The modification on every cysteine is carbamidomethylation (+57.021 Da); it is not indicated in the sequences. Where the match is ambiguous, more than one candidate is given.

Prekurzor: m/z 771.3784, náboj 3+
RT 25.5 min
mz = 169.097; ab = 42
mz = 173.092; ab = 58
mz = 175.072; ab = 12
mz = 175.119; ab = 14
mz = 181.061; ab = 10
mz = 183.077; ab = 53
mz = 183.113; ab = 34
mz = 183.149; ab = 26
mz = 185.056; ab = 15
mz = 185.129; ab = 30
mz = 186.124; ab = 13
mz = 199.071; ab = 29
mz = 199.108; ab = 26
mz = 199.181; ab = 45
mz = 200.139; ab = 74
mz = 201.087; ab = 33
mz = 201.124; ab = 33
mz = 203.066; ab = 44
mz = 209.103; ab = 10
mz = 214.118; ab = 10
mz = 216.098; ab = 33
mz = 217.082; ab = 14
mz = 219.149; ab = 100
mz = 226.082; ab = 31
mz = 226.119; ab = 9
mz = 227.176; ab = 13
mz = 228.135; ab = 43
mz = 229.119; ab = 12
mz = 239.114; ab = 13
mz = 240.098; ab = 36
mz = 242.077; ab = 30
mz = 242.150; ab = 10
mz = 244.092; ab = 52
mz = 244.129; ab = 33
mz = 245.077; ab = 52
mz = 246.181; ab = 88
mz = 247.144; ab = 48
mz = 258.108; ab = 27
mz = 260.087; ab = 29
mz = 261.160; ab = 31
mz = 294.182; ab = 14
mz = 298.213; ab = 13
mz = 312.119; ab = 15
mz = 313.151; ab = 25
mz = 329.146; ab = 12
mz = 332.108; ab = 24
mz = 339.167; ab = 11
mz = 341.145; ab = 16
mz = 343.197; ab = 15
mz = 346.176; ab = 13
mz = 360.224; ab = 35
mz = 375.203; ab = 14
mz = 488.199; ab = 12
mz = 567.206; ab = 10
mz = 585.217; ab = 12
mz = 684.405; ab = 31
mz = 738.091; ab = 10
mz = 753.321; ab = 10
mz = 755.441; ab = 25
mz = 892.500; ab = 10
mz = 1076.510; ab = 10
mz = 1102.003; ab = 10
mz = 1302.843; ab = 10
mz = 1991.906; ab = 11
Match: VGSN(deam)ENIFVESQDHAGGPLNVK
P(correct): 80%
Other contenders: other (20%)
Observed mass: 2311.113 Da
Explained peaks: y2 = 246.181, y3 = 360.224, b3 = 244.129, y7 = 684.405, y8 = 755.441, b4-H2O = 341.145, y3-NH3 = 343.197, b5 = 488.199, b6-NH3 = 585.217, y9 = 892.500, b3-H2O = 226.119

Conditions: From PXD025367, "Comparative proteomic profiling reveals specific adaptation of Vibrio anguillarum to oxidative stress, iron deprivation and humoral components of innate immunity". Digested with trypsin. Spectra were recorded on Q Exactive using HCD fragmentation.